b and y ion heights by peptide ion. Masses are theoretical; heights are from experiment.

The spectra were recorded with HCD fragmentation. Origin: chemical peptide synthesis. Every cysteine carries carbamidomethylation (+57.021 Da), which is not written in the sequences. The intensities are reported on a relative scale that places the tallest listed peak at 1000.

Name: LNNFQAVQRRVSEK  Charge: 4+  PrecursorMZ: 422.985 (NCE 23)
147.113[34] (y1)
228.134[130] (b2)
334.533[3] (y8(3+))
342.177[15] (b3)
358.212[17] (y9(3+))
400.898[53] (y10(3+))
449.921[188] (y11(3+))
462.256[4] (y4)
487.936[847] (y12(3+))
489.246[5] (b4)
501.296[9] (y8(2+))
514.943[146] (b13(3+))
525.950[1000] (y13(3+))
536.815[52] (y9(2+))
600.844[91] (y10(2+))
674.378[95] (y11(2+))
731.400[20] (y12(2+))

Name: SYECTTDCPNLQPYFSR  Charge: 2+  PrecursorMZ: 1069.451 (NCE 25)
175.119[27] (y1)
251.103[49] (b2)
262.151[87] (y2)
380.145[45] (b3)
409.219[72] (y3)
540.176[37] (b4)
572.283[24] (y4)
641.224[24] (b5)
641.306[6] (y10(2+))
669.336[1000] (y5)
742.271[18] (b6)
797.394[219] (y6)
857.298[63] (b7)
879.882[48] (y14(2+))
910.478[43] (y7)
944.404[30] (y15(2+))
1017.329[85] (b8)
1024.521[26] (y8)
1121.574[428] (y9)
1228.425[18] (b10)
1281.604[172] (y10)
1341.509[88] (b11)
1396.631[121] (y11)
1469.567[138] (b12)
1497.679[114] (y12)
1598.727[65] (y13)
1729.683[11] (b14)
1758.757[21] (y14)
1876.752[11] (b15)
1887.800[11] (y15)

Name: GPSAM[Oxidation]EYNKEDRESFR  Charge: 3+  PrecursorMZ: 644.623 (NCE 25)
155.081[313] (b2)
175.119[61] (y1)
242.114[219] (b3)
313.151[111] (b4)
347.685[178] (y5(2+))
405.199[398] (y6(2+))
409.219[31] (y3)
460.186[47] (b5)
469.720[34] (y7(2+))
533.767[47] (y8(2+))
538.262[16] (y4)
589.229[24] (b6)
590.789[147] (y9(2+))
672.321[341] (y10(2+))
694.363[34] (y5)
697.804[11] (b12(2+))
736.842[467] (y11(2+))
752.292[12] (b7)
762.325[25] (b13(2+))
805.841[12] (b14(2+))
810.360[675] (y12(2+))
845.878[426] (y13(2+))
879.375[53] (b15(2+))
889.394[1000] (y14(2+))
994.430[10] (b9)
1123.472[68] (b10)
1238.499[44] (b11)

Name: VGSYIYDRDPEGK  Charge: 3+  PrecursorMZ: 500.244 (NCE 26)
147.113[19] (y1)
157.097[152] (b2)
204.134[123] (y2)
215.618[1] (y4(2+))
244.129[35] (b3)
333.177[6] (y3)
351.182[9] (y6(2+))
407.193[7] (b4)
408.696[9] (y7(2+))
430.230[291] (y4)
490.228[89] (y8(2+))
520.277[4] (b5)
535.251[8] (b9(2+))
545.257[5] (y5)
546.770[152] (y9(2+))
628.301[115] (y10(2+))
648.299[2] (b11(2+))
671.817[384] (y11(2+))
676.810[3] (b12(2+))
700.328[1000] (y12(2+))
816.385[14] (y7)
979.448[34] (y8)
1069.495[1] (b9)
1092.532[10] (y9)

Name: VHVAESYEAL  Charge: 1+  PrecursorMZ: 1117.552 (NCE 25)
237.135[123] (b2)
336.203[239] (b3)
407.240[182] (b4)
536.283[347] (b5)
623.315[266] (b6)
711.320[27] (y6)
782.357[78] (y7)
786.378[260] (b7)
881.425[104] (y8)
915.421[833] (b8)
986.458[1000] (b9)
1018.484[55] (y9)

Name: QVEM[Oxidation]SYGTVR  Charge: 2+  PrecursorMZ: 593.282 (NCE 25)
175.119[210] (y1)
228.134[403] (b2)
274.187[167] (y2)
341.680[6] (y6(2+))
357.177[94] (b3)
375.235[145] (y3)
415.197[258] (y7(2+))
432.257[961] (y4)
479.719[329] (y8(2+))
504.212[37] (b4)
529.253[67] (y9(2+))
591.244[18] (b5)
595.320[576] (y5)
682.352[1000] (y6)
754.308[11] (b6)
829.387[384] (y7)
912.377[4] (b8)
958.430[930] (y8)
1011.445[4] (b9)
1057.498[66] (y9)

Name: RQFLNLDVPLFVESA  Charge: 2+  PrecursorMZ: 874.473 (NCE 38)
177.087[74] (y2)
285.167[16] (b2)
306.130[20] (y3)
432.235[21] (b3)
444.240[61] (b7(2+))
493.775[36] (b8(2+))
542.301[38] (b9(2+))
545.319[37] (b4)
598.843[8] (b10(2+))
659.362[71] (b5)
762.403[14] (y7)
772.446[25] (b6)
887.473[1000] (b7)
986.542[494] (b8)
1083.595[9] (b9)
1196.679[217] (b10)
1343.747[88] (b11)
1442.815[16] (b12)

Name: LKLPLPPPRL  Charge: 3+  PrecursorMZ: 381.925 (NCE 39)
132.102[10] (y1)
241.658[93] (y4(2+))
242.186[229] (b2)
288.203[71] (y2)
290.184[68] (y5(2+))
355.270[220] (b3)
385.256[337] (y3)
452.323[203] (b4)
482.309[1000] (y4)
565.407[45] (b5)
579.361[572] (y5)
692.445[10] (y6)
789.498[7] (y7)